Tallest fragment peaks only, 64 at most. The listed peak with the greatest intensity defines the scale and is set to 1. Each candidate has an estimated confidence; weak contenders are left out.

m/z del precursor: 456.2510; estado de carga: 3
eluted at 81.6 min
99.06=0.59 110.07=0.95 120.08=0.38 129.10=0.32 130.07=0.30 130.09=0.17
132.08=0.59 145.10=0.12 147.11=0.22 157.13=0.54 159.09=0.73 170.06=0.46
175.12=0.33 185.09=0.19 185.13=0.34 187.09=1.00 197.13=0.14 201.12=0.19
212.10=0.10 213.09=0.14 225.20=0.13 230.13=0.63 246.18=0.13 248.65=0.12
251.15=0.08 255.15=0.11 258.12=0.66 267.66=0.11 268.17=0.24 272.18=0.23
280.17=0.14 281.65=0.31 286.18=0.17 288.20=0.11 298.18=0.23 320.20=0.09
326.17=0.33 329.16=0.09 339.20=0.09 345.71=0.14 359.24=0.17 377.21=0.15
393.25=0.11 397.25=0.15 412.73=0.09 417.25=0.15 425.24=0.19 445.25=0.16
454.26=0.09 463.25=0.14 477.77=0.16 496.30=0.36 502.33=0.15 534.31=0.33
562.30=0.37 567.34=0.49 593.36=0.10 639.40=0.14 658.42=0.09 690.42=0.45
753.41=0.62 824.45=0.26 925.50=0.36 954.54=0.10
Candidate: AWALTAWAHALR [99%]
Mods: none
Molecular formula: C65H95N19O14
Theoretical neutral mass: 1365.7306 Da
Share of listed intensity explained: 39%
Backbone bonds with an ion: 10 of 11
Organism: Myxococcus xanthus
Measured neutral mass: 1365.731 Da
Stretches of unproven order: A1-W2
Peak labels:
* 110.07 = H immonium
* 159.09 = W immonium
* 175.12 = y1
* 230.13 = a2
* 248.65 = y4 2+
* 258.12 = b2
* 268.17 = internal ALT-H2O
* 286.18 = internal ALT
* 288.20 = y2
* 329.16 = b3
* 359.24 = y3
* 377.21 = y6 2+
* 412.73 = y7 2+
* 463.25 = y8 2+
* 496.30 = y4
* 567.34 = y5
* 753.41 = y6
* 824.45 = y7
* 925.50 = y8

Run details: The sample was taken from Myxococcus xanthus DK 1622. Sample conditions: strain: DK1622 derivative. Peptides were generated by digestion with trypsin. For these measurements the instrument was Q Exactive.